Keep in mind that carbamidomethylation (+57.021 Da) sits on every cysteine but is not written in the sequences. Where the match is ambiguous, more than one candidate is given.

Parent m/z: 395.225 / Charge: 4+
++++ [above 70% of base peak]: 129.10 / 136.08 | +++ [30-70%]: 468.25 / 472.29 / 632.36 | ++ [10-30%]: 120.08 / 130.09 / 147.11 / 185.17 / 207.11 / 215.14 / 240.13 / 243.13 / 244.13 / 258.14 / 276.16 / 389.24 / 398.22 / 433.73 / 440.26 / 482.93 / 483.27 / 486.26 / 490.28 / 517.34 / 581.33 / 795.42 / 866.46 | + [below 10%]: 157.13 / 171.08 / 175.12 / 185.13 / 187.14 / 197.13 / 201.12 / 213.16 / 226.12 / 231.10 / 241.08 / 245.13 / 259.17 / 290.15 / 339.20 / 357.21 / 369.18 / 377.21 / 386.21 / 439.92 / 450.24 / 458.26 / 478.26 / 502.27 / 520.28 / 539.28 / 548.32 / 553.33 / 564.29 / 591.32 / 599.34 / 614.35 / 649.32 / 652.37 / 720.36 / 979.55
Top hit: LEEKVLAYDKLEK (0.99)
Molecular formula: C72H120N16O23
Calculated mass: 1576.8712 Da
Share of listed intensity explained: 64%
Bonds covered: 9 of 12
From protein: Myosin-10 (Myh10, Q61879)
Residues: 1408-1420
Matched peaks:
147.11	y1
276.16	y2
389.24	y3
517.34	y4
259.17	y4^2
632.36	y5
795.42	y6
398.22	y6^2
866.46	y7
433.73	y7^2
979.55	y8
490.28	y8^2
243.13	b2
599.34	b5
129.10	y1-H2O
130.09	y1-NH3
258.14	y2-H2O
614.35	y5-H2O
581.33	b5-H2O
215.14	a2
157.13	LA-CO internal
185.13	LA internal
185.17	VL-CO internal
213.16	VL internal
244.13	DK internal
339.20	EKV-H2O internal
357.21	EKV internal
486.26	EEKV internal
520.28	YDKL internal
136.08	imm. Y

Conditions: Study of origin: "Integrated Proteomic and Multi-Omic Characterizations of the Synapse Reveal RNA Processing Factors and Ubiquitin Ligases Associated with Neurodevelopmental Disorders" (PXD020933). The study's record names Homo sapiens and Mus musculus. Recorded for this sample: material: cortex; genotype: wild type; treatment: immunoprecipitation with anti-CUL3; time: adult; extract: immunoprecipitate. Peptides were generated by digestion with trypsin. Instrument used: Q Exactive. Fragmentation used: HCD.